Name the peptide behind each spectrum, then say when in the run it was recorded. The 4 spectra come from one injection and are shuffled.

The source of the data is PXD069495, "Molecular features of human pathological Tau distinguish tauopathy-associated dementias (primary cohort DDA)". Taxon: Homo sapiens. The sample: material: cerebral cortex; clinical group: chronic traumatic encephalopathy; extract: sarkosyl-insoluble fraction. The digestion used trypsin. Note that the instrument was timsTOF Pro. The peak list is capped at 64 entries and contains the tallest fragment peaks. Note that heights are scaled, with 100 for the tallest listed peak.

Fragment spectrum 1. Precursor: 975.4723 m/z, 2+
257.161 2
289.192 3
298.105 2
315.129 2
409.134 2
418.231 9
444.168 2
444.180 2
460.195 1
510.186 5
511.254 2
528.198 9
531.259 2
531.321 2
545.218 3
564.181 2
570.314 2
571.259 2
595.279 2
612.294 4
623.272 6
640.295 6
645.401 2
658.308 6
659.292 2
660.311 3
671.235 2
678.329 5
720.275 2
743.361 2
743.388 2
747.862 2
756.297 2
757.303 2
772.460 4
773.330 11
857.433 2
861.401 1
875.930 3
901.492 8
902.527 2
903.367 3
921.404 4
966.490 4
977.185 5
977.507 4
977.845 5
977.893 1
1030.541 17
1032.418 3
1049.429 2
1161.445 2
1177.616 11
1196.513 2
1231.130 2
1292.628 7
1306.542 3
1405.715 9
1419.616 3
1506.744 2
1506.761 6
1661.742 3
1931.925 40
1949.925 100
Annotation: 1949.925 -> precursor, 1030.541 -> y9, 773.330 -> b7, 1177.616 -> y10, 528.198 -> b5-NH3, 418.231 -> y4, 1405.715 -> y12, 901.492 -> y8, 1292.628 -> y11, 658.308 -> b6, 640.295 -> b6-H2O, 1506.761 -> y13, 772.460 -> y7, 289.192 -> y3, 1661.742 -> b14, 875.930 -> y15^2, 903.367 -> b8-NH3, 1306.542 -> b11, 1419.616 -> b12, 545.218 -> b5, 1032.418 -> b9-NH3, 531.321 -> y5, 444.168 -> b4, 756.297 -> b7-NH3, 1161.445 -> b10-NH3, 298.105 -> b3-NH3, 1049.429 -> b9, 315.129 -> b3
Assignment: QADETLDFEEQILEAAK
Confidence in the match: 99%
Next best: nothing close
tR = 87.1 min

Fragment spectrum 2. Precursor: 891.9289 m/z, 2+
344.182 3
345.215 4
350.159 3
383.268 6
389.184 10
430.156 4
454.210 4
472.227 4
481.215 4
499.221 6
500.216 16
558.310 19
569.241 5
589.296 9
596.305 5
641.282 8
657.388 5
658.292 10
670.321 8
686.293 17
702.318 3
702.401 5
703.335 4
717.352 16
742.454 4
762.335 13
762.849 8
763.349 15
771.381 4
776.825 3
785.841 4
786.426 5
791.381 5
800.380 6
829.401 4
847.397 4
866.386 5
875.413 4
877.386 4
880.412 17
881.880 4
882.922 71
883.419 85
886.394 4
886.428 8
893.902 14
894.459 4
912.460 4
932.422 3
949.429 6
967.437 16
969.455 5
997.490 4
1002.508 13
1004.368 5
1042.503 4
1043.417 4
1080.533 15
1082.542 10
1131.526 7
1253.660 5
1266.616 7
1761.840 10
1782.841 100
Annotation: 1782.841 -> precursor, 883.419 -> precursor-NH3^2, 882.922 -> precursor-H2O^2, 686.293 -> b5-NH3, 880.412 -> y7, 500.216 -> b4-NH3, 967.437 -> y8, 717.352 -> y6, 1080.533 -> y9, 389.184 -> b3, 589.296 -> y5, 1266.616 -> y10, 499.221 -> b4-H2O, 949.429 -> y8-H2O
Assignment: QPYQWLSYQEVADR
Confidence in the match: 99%
Next best: nothing close
tR = 66.3 min

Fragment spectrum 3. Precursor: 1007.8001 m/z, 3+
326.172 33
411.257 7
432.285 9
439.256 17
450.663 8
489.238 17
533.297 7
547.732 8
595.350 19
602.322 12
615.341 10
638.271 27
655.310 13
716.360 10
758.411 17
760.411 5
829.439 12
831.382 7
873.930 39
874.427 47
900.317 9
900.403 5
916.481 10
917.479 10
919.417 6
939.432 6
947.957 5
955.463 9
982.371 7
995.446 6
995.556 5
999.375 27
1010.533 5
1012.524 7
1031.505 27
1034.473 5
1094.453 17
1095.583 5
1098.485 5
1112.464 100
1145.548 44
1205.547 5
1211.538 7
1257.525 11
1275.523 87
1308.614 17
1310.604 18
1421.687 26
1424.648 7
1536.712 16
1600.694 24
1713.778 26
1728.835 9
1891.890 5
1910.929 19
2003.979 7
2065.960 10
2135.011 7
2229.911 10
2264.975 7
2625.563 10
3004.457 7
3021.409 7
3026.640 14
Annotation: 1112.464 -> b9, 1275.523 -> b10, 874.427 -> y15^2+i, 1145.548 -> y10, 873.930 -> y15^2, 326.172 -> internal-PLD, 1031.505 -> y9, 999.375 -> b8, 1713.778 -> b14, 1421.687 -> y12, 1600.694 -> b13, 595.350 -> y5, 758.411 -> y6, 1094.453 -> b9-H2O, 439.256 -> internal-PLDL, 489.238 -> internal-YPLD, 1308.614 -> y11, 1536.712 -> y13, 602.322 -> internal-PLDLY, 829.439 -> y7, 1257.525 -> b10-H2O, 917.479 -> y8+i, 716.360 -> internal-PLDLYN, 916.481 -> y8, 1728.835 -> y15-H2O, 900.317 -> b7, 432.285 -> y4, 955.463 -> y16^2, 1211.538 -> b10-CH4SO, 1891.890 -> y16-H2O
Assignment: EPSM[+15.9949]M[+15.9949]EYVLYPLDLYNDSAYYALTK
Confidence in the match: 95%
Next best: nothing close
tR = 97.6 min

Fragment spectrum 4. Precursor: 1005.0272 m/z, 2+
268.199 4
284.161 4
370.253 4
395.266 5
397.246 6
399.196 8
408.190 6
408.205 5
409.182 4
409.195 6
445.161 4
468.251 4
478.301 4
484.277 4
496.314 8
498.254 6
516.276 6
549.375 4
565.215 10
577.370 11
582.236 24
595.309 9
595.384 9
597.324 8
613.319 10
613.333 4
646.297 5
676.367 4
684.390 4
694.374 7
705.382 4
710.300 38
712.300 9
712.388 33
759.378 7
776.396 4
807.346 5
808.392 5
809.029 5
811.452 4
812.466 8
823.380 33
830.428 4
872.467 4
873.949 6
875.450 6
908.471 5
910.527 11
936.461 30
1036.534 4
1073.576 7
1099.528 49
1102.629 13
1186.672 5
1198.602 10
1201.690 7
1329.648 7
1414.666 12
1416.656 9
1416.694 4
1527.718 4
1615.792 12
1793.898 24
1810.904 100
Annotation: 1810.904 -> y15, 1099.528 -> y8, 710.300 -> y5, 823.380 -> y6, 936.461 -> y7, 582.236 -> y4, 1793.898 -> y15-NH3, 1414.666 -> y11, 910.527 -> b9, 577.370 -> b6-H2O, 613.319 -> internal-PVSLSE, 565.215 -> y4-NH3, 1198.602 -> y9, 595.384 -> b6, 1073.576 -> b10, 759.378 -> y6-CH4SO, 408.190 -> y3, 397.246 -> internal-PVSL, 646.297 -> y5-CH4SO, 395.266 -> b4, 1186.672 -> b11, 284.161 -> internal-PVS, 484.277 -> internal-PVSLS, 811.452 -> b8, 872.467 -> y7-CH4SO, 268.199 -> a3
Assignment: VVPVSLSEVYLLQC[+71.0371]NM[+15.9949]K
Confidence in the match: 99%
Next best: nothing close
tR = 81.4 min